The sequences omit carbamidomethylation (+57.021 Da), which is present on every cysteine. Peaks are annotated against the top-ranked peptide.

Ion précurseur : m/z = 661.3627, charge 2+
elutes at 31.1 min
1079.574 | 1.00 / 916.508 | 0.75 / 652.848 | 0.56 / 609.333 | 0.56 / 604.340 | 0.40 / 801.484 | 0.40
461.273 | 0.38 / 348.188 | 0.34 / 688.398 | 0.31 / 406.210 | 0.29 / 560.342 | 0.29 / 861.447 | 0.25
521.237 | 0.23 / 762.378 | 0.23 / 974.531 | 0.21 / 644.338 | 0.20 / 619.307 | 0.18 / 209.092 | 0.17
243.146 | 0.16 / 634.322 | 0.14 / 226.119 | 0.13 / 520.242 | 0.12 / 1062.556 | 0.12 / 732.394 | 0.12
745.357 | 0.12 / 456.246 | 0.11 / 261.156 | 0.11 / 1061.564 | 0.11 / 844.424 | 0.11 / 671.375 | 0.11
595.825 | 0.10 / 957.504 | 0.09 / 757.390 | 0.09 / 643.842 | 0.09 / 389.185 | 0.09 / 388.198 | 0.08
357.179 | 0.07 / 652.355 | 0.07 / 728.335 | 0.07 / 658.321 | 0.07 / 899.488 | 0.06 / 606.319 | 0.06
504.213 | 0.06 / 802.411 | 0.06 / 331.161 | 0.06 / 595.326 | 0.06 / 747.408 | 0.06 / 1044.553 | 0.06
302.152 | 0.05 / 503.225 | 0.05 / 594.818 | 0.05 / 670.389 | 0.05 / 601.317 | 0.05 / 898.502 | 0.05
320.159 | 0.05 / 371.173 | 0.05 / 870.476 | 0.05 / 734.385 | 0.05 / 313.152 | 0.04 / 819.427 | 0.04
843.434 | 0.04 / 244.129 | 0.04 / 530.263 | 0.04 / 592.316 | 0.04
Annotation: 261.156: y2 +NK; 348.188: y3 +S; 461.273: y4 +L; 560.342: y5 +V; 688.398: y6 +Q; 801.484: y7 +L; 916.508: y8 +D; 1079.574: y9 +Y; 604.340: y10^2+ +K; 243.146: b2 +NK; 406.210: b3 +Y; 521.237: b4 +D; 634.322: b5 +L; 762.378: b6 +Q; 861.447: b7 +V; 974.531: b8 +L; 1061.564: b9 +S; 244.129: y2-NH3; 331.161: y3-NH3; 670.389: y6-H2O; 671.375: y6-NH3; 898.502: y8-H2O; 899.488: y8-NH3; 1062.556: y9-NH3; 595.825: y10-NH3^2+; 226.119: b2-NH3; 388.198: b3-H2O; 389.185: b3-NH3; 503.225: b4-H2O; 504.213: b4-NH3; 745.357: b6-NH3; 843.434: b7-H2O; 844.424: b7-NH3; 957.504: b8-NH3; 734.385: a6; 652.355: p-H2O^2+; 652.848: p-NH3^2+; 357.179: internal-DLQ; 456.246: internal-DLQV; 520.242: internal-YDLQ
Proposed peptide: NKYDLQVLSNK
Conf.: 99%
PTMs: none | Formula: C58H96N16O19 | Monoisotopic mass: 1320.7038 Da | Intensity explained: 78% | Bonds covered: 9 of 10 | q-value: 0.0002

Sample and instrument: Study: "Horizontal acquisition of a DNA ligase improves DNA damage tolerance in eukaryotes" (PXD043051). The sample derives from Adineta vaga. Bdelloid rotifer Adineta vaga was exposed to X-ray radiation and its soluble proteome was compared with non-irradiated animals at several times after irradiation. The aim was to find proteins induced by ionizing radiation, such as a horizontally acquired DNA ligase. The sample: material: whole animal soluble protein extract. Protease: trypsin. Instrument: timsTOF Pro.